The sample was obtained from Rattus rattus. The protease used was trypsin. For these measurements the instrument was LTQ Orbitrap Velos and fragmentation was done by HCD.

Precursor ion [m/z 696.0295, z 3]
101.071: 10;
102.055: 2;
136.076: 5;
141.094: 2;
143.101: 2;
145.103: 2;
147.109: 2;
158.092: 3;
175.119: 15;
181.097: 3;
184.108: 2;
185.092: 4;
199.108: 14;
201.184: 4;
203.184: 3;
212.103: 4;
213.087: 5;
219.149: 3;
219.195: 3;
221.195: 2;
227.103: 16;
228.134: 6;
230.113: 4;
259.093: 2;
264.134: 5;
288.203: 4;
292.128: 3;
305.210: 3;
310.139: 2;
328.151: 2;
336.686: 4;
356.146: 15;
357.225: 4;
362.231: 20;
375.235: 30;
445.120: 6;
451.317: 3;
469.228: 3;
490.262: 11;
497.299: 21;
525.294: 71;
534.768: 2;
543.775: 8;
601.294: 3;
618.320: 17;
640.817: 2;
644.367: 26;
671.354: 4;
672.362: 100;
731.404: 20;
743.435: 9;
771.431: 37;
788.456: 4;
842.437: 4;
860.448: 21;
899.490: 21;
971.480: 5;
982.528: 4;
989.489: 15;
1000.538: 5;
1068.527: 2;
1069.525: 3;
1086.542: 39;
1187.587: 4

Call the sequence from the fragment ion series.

The precursor sits at m/z 696.0295 with charge 3+, so the neutral mass is 2085.067 Da.

In the y series, reading runs from the C-terminus and begins at water plus a proton (19.018):
y1 175.119: +156.101 = R
y2 288.203: +113.084 = L/I
y3 375.235: +87.032 = S
y4 490.262: +115.027 = D
y5 618.320: +128.058 = Q
y6 731.404: +113.084 = L/I
y7 860.448: +129.044 = E
y8 989.489: +129.041 = E
y9 1086.542: +97.053 = P
y10 1187.587: +101.045 = T
Subtracting the last y ion from MH+: 898.49 = a gap, left open

b series (read from the N-terminus; start 1.007, a proton):
b1 362.231: +361.224 = G with the terminal +304.21
b2 525.294: +163.063 = Y
b3 672.362: +147.068 = F
b4 771.431: +99.069 = V
b5 899.490: +128.059 = Q
b6 1000.538: +101.048 = T

The peptide comes out as [+304.2054]-GYFVQTPEELQDSLR, calculated mass 2085.069 Da. Note that the steps do not separate L from I.

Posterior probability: 99%
Matched peaks:
101.071	imm. Q
102.055	imm. E
136.076	imm. Y
158.092	y1-NH3
175.119	y1
181.097	TP-H2O internal
199.108	TP internal
212.103	QT-H2O internal
227.103	PE internal
228.134	VQ internal
230.113	QT internal
259.093	EE internal
288.203	y2
305.210	tag ion
310.139	TPE-H2O internal
328.151	TPE internal
356.146	PEE internal
357.225	y3-H2O
362.231	b1
375.235	y3
469.228	PEEL internal
490.262	y4
497.299	a2
525.294	b2
534.768	y9-H2O++
543.775	y9++
601.294	y5-NH3
618.320	y5
644.367	a3
672.362	b3
731.404	y6
743.435	a4
771.431	b4
842.437	y7-H2O
860.448	y7
899.490	b5
971.480	y8-H2O
982.528	b6-H2O
989.489	y8
1000.538	b6
1068.527	y9-H2O
1069.525	y9-H2O 13C
1086.542	y9
1187.587	y10